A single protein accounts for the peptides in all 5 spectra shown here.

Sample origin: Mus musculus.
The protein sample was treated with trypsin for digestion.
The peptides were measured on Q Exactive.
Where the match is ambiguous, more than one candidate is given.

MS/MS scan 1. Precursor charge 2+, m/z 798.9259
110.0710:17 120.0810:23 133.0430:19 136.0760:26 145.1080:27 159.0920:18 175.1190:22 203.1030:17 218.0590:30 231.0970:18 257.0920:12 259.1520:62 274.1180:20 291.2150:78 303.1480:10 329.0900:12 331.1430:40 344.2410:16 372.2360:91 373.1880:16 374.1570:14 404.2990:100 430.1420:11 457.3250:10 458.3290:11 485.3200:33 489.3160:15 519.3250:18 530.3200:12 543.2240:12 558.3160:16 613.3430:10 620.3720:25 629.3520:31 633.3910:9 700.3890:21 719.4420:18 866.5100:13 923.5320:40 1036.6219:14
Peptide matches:
- TEC(cam)GLLGFVTDLK(itraq4) (99%)
Peak annotations:
291.2150	y(1)
404.2990	y(2)
519.3250	y(3)
620.3720	y(4)
719.4420	y(5)
866.5100	y(6)
923.5320	y(7)
1036.6219	y(8)
231.0970	b(2)
430.1420	b(4)-H2O
543.2240	b(5)-H2O
203.1030	a(2)
331.1430	C(cam)GL internal
120.0810	imm(F)
133.0430	imm(C(cam))
145.1080	cleaved tag

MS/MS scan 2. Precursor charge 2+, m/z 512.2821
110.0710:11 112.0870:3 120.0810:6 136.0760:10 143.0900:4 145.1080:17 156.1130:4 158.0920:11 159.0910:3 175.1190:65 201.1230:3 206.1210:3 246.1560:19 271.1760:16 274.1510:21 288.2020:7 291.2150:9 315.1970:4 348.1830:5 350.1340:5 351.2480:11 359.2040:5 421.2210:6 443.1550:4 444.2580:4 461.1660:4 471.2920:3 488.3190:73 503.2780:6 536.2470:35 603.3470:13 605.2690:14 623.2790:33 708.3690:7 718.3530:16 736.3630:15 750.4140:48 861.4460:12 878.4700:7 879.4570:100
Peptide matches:
- (itraq4)-EFN(deam)SLIR (99%)
Peak annotations:
175.1190	y(1)
288.2020	y(2)
488.3190	y(4)
603.3470	y(5)
750.4140	y(6)
274.1510	b(1)
421.2210	b(2)
536.2470	b(3)
623.2790	b(4)
736.3630	b(5)
158.0920	y(1)-NH3
271.1760	y(2)-NH3
471.2920	y(4)-NH3
605.2690	b(4)-H2O
718.3530	b(5)-H2O
246.1560	a(1)
708.3690	a(5)
503.2780	precursor-H2O²⁺
201.1230	SL internal
350.1340	FN(deam)S internal
112.0870	imm(R-NH3)
120.0810	imm(F)
145.1080	cleaved tag

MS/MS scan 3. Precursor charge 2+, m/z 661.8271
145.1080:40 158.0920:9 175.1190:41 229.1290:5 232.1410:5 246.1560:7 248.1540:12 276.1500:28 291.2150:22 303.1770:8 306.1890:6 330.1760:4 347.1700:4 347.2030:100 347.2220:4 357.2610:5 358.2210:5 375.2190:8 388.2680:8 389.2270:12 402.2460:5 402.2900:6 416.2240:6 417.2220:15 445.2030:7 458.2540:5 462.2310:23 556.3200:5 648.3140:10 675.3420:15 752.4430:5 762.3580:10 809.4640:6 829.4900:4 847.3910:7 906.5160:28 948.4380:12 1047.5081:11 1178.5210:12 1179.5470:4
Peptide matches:
- (itraq4)-MVTGDNVN(deam)TAR (99%)
Peak annotations:
175.1190	y(1)
246.1560	y(2)
347.2030	y(3)
462.2310	y(4)
675.3420	y(6)
847.3910	y(8)
948.4380	y(9)
1047.5081	y(10)
276.1500	b(1)
375.2190	b(2)
648.3140	b(5)
762.3580	b(6)
158.0920	y(1)-NH3
229.1290	y(2)-NH3
330.1760	y(3)-NH3
445.2030	y(4)-NH3
458.2540	b(3)-H2O
248.1540	a(1)
347.2220	a(2)
145.1080	cleaved tag

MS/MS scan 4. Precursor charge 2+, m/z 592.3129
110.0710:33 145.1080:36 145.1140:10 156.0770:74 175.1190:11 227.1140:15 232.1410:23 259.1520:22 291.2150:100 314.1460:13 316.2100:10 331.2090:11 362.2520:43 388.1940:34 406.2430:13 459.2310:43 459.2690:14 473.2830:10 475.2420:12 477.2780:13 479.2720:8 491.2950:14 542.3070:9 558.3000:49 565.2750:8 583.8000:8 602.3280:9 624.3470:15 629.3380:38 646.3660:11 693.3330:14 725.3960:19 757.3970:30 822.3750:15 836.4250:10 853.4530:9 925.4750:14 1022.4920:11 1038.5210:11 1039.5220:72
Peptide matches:
- (itraq4)-GADAVAQISAH (99%)
Peak annotations:
156.0770	y(1)
227.1140	y(2)
314.1460	y(3)
725.3960	y(7)
388.1940	b(3)
459.2310	b(4)
558.3000	b(5)
629.3380	b(6)
757.3970	b(7)
853.4530	b(8)-NH3
583.8000	precursor-NH3²⁺
110.0710	imm(H)
145.1080	cleaved tag

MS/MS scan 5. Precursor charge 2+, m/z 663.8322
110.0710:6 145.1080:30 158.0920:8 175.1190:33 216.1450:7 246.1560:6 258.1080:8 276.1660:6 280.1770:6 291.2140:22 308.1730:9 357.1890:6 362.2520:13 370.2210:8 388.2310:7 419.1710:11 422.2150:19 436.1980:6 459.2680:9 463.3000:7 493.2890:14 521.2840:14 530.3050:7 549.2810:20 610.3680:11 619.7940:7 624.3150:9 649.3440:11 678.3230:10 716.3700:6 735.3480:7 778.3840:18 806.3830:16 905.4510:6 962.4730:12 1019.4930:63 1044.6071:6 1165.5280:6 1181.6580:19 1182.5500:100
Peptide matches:
- (itraq4)-YGGVQEIC(cam)TR (99%)
Peak annotations:
175.1190	y(1)
276.1660	y(2)
436.1980	y(3)
549.2810	y(4)
678.3230	y(5)
806.3830	y(6)
905.4510	y(7)
962.4730	y(8)
1019.4930	y(9)
308.1730	b(1)
422.2150	b(3)
521.2840	b(4)
649.3440	b(5)
778.3840	b(6)
158.0920	y(1)-NH3
419.1710	y(3)-NH3
280.1770	a(1)
493.2890	a(4)
258.1080	QE internal
145.1080	cleaved tag

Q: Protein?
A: Plasma membrane calcium-transporting ATPase 4 (Atp2b4, Q6Q477).

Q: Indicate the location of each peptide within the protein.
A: GADAVAQISAH (37-47), YGGVQEICTR (48-57), TECGLLGFVTDLK (536-548), MVTGDNVNTAR (695-705), EFNSLIR (727-733).

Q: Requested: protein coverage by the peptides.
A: Of 1205 residues, they cover 52 (4%).